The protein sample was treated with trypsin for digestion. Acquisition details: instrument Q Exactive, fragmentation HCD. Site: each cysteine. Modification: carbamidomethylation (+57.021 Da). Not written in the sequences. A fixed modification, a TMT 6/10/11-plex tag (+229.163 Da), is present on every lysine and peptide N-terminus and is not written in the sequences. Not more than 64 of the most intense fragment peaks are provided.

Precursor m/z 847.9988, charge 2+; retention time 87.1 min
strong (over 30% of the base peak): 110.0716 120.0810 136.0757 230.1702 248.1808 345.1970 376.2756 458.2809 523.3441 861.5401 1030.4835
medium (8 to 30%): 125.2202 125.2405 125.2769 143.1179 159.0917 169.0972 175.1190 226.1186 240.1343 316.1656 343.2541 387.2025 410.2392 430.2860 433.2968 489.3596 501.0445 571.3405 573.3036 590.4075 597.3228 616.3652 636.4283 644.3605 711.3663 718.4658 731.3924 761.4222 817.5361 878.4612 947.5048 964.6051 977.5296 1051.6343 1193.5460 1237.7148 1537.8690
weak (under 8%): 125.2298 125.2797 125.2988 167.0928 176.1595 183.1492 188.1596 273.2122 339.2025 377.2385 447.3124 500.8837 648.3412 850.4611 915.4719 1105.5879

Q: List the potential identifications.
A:
#1 DLWSFVQTLK (confident)

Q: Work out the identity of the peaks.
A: 376.28 is y1; 489.36 is y2; 590.41 is y3; 718.47 is y4; 817.54 is y5; 964.61 is y6; 1051.63 is y7; 1237.71 is y8; 345.20 is b1; 458.28 is b2; 644.36 is b3; 731.39 is b4; 878.46 is b5; 977.53 is b6; 1105.59 is b7; 430.29 is a2; 616.37 is a3; 850.46 is a5; 387.20 is int(LWS); 120.08 is immonium F; 159.09 is immonium W; 230.17 is tag ion

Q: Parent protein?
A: Nucleophosmin (A0A8C4YY67), residues 240 to 249.

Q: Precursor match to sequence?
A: Calc. m/z 847.9977, error +1.3 ppm.

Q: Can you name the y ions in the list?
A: y1, y2, y3, y4, y5, y6, y7 and y8.

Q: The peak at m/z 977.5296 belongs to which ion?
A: m/z 977.5296: b6, the first 6 residues (DLWSFV), charge 1+.